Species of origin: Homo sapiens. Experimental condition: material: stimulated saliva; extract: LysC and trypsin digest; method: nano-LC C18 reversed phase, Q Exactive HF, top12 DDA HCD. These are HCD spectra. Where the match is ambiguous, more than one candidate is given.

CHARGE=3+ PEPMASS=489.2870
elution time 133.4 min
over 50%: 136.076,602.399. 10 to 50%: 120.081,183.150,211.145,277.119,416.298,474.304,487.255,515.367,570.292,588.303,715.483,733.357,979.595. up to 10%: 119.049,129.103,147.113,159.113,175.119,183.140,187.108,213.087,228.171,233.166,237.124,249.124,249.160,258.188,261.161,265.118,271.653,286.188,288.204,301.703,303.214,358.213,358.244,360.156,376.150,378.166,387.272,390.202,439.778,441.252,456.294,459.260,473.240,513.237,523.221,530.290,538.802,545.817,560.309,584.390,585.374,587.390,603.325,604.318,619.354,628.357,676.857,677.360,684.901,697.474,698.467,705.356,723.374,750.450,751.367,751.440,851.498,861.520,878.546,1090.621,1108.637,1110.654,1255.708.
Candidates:
1. PLFETYLSVLRK: 0.99
Mass error: +3.5 ppm
Share of listed intensity explained: 87%
Protein match: Keratin, type II cytoskeletal 4 (KRT4, P19013)
Residues: 186-197
Explained peaks: 120.081 [imm(F)] | 129.103 [y1-H2O] | 136.076 [imm(Y)] | 147.113 [y1] | 159.113 [SV-CO internal] | 183.150 [a2] | 187.108 [SV internal] | 211.145 [b2] | 233.166 [LF-CO internal] | 237.124 [TY-CO internal] | 249.124 [FE-CO internal] | 258.188 [y4++] | 261.161 [LF internal] | 265.118 [TY internal] | 277.119 [FE internal] | 286.188 [y2-NH3] | 301.703 [y5++] | 303.214 [y2] | 358.213 [b3] | 358.244 [y6++] | 360.156 [FET-H2O internal] | 378.166 [FET internal] | 390.202 [LFE internal] | 416.298 [y3] | 439.778 [y7++] | 456.294 [SVLR internal] | 459.260 [a4] | 487.255 [b4] | 515.367 [y4] | 545.817 [y9-H2O++] | 560.309 [a5] | 570.292 [b5-H2O] | 584.390 [y5-H2O] | 585.374 [y5-NH3] | 588.303 [b5] | 602.399 [y5] | 619.354 [y10-H2O++] | 628.357 [y10++] | 684.901 [y11++] | 697.474 [y6-H2O] | 715.483 [y6] | 723.374 [a6] | 733.357 [b6-H2O] | 751.367 [b6] | 861.520 [y7-NH3] | 878.546 [y7] | 979.595 [y8] | 1090.621 [y9-H2O] | 1108.637 [y9] | 1255.708 [y10]